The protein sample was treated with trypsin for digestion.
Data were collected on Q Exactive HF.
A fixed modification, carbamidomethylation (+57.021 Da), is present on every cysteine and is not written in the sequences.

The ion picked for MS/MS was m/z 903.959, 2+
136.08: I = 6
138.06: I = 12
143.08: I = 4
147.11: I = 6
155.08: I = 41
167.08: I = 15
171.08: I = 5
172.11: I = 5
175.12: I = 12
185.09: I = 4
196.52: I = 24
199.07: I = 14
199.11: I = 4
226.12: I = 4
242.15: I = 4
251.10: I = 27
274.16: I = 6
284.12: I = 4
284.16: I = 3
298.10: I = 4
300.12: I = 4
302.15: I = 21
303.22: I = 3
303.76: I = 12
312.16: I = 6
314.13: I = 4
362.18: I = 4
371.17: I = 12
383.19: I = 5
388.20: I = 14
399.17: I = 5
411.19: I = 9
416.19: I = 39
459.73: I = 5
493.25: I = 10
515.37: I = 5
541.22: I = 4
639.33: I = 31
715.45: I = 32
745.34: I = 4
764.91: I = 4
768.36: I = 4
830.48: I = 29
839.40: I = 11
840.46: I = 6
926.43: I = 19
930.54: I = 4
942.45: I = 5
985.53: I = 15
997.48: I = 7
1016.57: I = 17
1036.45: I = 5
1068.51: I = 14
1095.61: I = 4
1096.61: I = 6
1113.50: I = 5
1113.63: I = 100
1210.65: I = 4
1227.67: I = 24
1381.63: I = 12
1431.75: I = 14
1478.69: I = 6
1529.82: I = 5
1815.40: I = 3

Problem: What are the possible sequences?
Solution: DYPGFNPSVDAEVIRK - confident, 99%

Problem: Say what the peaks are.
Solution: {"Y immonium": 136.08, "y1": 147.11, "a2": 251.10, "int. PSV": 284.16, "int. PGF": 302.15, "y2": 303.22, "int. PGFN": 416.19, "y4": 515.37, "y6": 715.45, "y14^2": 764.91, "y7": 830.48, "y9": 1016.57, "y10-H2O": 1095.61, "y10-NH3": 1096.61, "y10": 1113.63, "y11-NH3": 1210.65, "y11": 1227.67, "y13": 1431.75}

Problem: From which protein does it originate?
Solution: Annexin (ANXA3, A0A9L0RNG0), residues 14 to 29.

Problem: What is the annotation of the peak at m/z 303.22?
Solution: The ion observed at m/z 303.22 is y2. It represents the last 2 residues (RK), charge 1+.